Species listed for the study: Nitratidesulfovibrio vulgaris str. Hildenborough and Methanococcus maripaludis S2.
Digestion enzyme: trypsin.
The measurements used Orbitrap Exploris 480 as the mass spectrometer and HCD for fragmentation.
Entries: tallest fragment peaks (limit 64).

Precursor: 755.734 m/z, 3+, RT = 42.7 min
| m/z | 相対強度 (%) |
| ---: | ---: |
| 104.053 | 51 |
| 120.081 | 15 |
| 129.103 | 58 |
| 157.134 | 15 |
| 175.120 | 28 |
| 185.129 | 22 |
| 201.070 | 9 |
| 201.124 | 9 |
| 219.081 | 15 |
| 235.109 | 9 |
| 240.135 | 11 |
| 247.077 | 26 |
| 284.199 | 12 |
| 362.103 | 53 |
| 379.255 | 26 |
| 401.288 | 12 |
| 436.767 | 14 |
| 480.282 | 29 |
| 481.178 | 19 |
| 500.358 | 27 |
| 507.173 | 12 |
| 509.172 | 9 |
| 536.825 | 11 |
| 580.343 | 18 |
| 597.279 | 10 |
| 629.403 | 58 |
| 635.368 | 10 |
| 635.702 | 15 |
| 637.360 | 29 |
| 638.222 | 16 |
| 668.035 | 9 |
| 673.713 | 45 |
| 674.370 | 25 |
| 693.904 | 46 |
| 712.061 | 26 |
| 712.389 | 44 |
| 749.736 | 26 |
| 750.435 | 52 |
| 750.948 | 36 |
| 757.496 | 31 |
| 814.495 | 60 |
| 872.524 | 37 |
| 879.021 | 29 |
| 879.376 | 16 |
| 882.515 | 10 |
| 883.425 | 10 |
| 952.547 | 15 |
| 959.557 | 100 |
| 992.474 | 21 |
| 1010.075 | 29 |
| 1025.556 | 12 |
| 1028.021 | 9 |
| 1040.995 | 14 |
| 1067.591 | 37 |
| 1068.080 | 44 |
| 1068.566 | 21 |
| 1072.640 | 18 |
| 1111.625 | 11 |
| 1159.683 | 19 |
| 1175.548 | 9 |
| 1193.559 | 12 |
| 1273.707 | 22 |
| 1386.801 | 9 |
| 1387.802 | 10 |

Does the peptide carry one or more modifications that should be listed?
Negative.

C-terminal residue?
Arginine, symbol R.

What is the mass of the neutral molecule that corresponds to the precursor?
Neutral mass = 3 × (m/z − 1.00728) = 2264.180 Da.

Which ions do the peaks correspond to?
y1	175.120
y3	401.288
y4	500.358
y5	629.403
y6	757.496
y6++	379.255
y7	872.524
y7++	436.767
y8	959.557
y8++	480.282
y9	1072.640
y9++	536.825
y10	1159.683
y10++	580.343
y11	1273.707
y11++	637.360
y12	1386.801
y12++	693.904
y13++	750.435
y14++	814.495
y15++	879.021
y16++	952.547
y16+++	635.368
y17++	1010.075
y17+++	673.713
y18++	1067.591
b2	247.077
b3	362.103
b4	509.172
b5	638.222
b8	992.474
b10	1193.559
b10++	597.279
b15++	883.425
b10-H2O	1175.548
a2	219.081
a4	481.178
precursor-H2O+++	749.736
int(SL)	201.124
int(DDFE)	507.173
immonium M	104.053
immonium F	120.081
y16+++ iso1	635.702
y12 iso1	1387.802

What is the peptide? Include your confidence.
MDDFEKIINSLSDKEVILR (very high)